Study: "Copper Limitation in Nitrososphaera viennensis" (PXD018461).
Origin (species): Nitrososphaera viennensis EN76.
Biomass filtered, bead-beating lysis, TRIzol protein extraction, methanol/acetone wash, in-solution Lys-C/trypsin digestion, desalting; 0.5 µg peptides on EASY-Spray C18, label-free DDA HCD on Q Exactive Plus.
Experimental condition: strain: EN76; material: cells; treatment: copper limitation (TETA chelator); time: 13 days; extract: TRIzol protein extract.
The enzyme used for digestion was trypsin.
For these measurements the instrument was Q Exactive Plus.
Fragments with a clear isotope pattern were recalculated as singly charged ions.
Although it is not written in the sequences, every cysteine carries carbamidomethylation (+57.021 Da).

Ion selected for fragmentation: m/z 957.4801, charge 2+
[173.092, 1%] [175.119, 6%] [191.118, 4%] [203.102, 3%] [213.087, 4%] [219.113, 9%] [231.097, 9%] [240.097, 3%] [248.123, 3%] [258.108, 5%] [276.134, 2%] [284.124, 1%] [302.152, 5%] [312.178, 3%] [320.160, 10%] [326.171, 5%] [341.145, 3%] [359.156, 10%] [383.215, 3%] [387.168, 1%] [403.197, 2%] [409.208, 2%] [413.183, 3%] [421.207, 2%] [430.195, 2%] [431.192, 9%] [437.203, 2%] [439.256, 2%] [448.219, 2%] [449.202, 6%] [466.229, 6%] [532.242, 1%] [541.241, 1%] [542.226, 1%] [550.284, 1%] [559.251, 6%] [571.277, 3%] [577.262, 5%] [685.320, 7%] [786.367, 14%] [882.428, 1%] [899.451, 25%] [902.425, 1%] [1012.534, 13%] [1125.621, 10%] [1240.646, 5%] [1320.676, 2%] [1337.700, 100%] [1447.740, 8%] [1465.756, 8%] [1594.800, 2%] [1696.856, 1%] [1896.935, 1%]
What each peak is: 175.12 [y1 +R], 312.18 [y2 +H], 383.22 [y3 +A], 571.28 [y5 +GM], 685.32 [y6 +N], 786.37 [y7 +T], 899.45 [y8 +L], 1012.53 [y9 +I], 1125.62 [y10 +L], 1240.65 [y11 +D], 1337.70 [y12 +P], 1465.76 [y13 +Q], 1594.80 [y14 +E], 219.11 [b2 +FA], 320.16 [b3 +T], 449.20 [b4 +E], 577.26 [b5 +Q], 902.43 [b8 +PDL], 882.43 [y8-NH3], 1320.68 [y12-NH3], 1447.74 [y13-H2O], 302.15 [b3-H2O], 431.19 [b4-H2O], 559.25 [b5-H2O], 191.12 [a2], 421.21 [a4], 173.09 [int. AT], 203.10 [int. TE-CO], 213.09 [int. PD], 231.10 [int. TE], 240.10 [int. EQ-H2O], 258.11 [int. EQ], 326.17 [int. PDL], 341.15 [int. QPD], 359.16 [int. TEQ], 430.20 [int. ATEQ], 439.26 [int. PDLI]
Assignment: FATEQPDLILTNGMAHR [secure]
Modified residues: none | Calculated monoisotopic mass: 1912.9465 Da | Bonds covered: 14 of 16 | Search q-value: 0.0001 | Protein match: Copper-containing nitrite reductase (nirK, A0A060HKX3) | Protein positions: 204-220 | Taxon: Nitrososphaera viennensis | Residues whose order the peaks leave open: F1-A2, G13-M14